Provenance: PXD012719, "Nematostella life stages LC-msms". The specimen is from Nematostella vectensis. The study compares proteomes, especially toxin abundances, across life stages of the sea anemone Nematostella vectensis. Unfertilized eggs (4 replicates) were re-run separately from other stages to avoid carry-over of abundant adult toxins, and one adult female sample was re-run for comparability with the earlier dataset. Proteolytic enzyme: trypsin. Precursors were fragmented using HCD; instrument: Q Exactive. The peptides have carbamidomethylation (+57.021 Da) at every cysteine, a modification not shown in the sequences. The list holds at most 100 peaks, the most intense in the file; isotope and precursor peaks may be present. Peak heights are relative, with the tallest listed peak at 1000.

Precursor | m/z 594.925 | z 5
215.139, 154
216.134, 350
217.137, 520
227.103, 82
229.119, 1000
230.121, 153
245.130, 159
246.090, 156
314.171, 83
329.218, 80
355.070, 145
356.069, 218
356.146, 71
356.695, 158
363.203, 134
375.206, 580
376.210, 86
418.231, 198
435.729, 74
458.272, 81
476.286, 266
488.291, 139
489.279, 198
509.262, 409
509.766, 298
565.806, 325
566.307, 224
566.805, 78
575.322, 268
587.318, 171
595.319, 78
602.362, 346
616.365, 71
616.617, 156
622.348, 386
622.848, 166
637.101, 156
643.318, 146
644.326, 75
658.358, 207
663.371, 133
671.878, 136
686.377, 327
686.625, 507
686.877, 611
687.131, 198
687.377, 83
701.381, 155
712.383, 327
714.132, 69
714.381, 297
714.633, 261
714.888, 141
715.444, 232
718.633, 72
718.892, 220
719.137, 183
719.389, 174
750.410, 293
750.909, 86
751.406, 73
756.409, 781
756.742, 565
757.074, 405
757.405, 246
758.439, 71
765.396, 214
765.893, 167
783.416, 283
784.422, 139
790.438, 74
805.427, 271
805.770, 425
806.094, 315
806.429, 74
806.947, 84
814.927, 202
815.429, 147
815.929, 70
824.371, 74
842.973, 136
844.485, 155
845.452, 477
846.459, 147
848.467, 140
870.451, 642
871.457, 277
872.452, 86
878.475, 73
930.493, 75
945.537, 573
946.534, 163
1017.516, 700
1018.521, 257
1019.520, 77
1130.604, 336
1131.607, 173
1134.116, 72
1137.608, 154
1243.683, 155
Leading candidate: VELSKFPEEVQKDVVILFSAHSLPMK (very high)
Theoretical neutral mass: 2969.5936 Da; Intensity explained: 55%; Bond coverage: 16 of 25; Order taken from the database: V1-E2, L3-K5, P7-E8, E9-Q11, K12-D13, P24-K26
Fragment annotation: 216.134 (SK internal) | 227.103 (PE internal) | 229.119 (b_2) | 230.121 (b_2 isotope) | 245.130 (FP internal) | 314.171 (DVV internal) | 329.218 (LSK internal) | 356.146 (PEE internal) | 356.695 (y_6++) | 363.203 (SKF internal) | 375.206 (y_3) | 376.210 (y_3 isotope) | 435.729 (y_8++) | 476.286 (LSKF internal) | 488.291 (y_4) | 509.262 (y_9++) | 509.766 (y_9++ isotope) | 565.806 (y_10++) | 566.307 (y_10++ isotope) | 566.805 (y_10++ 2nd isotope) | 575.322 (y_5) | 622.348 (y_11++) | 622.848 (y_11++ isotope) | 663.371 (y_12-NH3++) | 671.878 (y_12++) | 712.383 (y_6) | 756.409 (y_20+++) | 756.742 (y_20+++ isotope) | 757.074 (y_20+++ 2nd isotope) | 757.405 (y_20+++ 3rd isotope) | 765.396 (b_13++) | 765.893 (b_13++ isotope) | 783.416 (y_7) | 784.422 (y_7 isotope) | 805.427 (y_21+++) | 814.927 (b_14++) | 815.429 (b_14++ isotope) | 815.929 (b_14++ 2nd isotope) | 842.973 (y_15++) | 870.451 (y_8) | 871.457 (y_8 isotope) | 930.493 (b_8) | 1017.516 (y_9) | 1018.521 (y_9 isotope) | 1019.520 (y_9 2nd isotope) | 1130.604 (y_10) | 1131.607 (y_10 isotope) | 1134.116 (y_20++) | 1243.683 (y_11)